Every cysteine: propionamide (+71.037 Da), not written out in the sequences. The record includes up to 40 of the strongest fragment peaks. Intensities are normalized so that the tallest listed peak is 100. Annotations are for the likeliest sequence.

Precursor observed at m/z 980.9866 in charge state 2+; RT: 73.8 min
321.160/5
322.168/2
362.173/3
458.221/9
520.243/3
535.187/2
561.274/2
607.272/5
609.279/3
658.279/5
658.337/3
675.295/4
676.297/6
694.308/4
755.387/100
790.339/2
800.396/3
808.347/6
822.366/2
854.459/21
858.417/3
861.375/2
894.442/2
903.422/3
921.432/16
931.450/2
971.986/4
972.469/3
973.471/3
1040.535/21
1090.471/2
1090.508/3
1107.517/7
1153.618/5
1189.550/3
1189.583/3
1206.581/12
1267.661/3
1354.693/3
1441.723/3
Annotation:
y2	321.160
y3	458.221
y5	658.337
y6	755.387
y7	854.459
y8	1040.535
y9	1153.618
y10	1267.661
y11	1354.693
y12	1441.723
y14^2+	800.396
y16^2+	931.450
b3	362.173
b5	520.243
b6	607.272
b7	694.308
b8	808.347
b9	921.432
b10	1107.517
b11	1206.581
b7-H2O	676.297
b8-H2O	790.339
b9-H2O	903.422
b10-NH3	1090.471
b11-NH3	1189.550
p-H2O^2+	971.986
p-NH3^2+	972.469
int PSIHC	609.279
Best match: VFDTGSSNLWVPSIHCK - 0.99
PTMs: only the fixed ones | Molecular formula: C88H133N23O26S | Protein: Cathepsin D (CTSD, P07339) | Protein positions: 95-111 | Taxon: Homo sapiens | Neutral mass: 1959.959 Da | Specificity: one end was not made by the enzyme | Residues whose order the peaks leave open: F2-D3, T4-G5, S13-I14, C16-K17

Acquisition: In terms of species, the sample is from Homo sapiens. Sample details: material: cerebral cortex; clinical group: chronic traumatic encephalopathy; extract: sarkosyl-insoluble fraction. Proteins were subjected to digestion with trypsin. Which instrument? timsTOF Pro.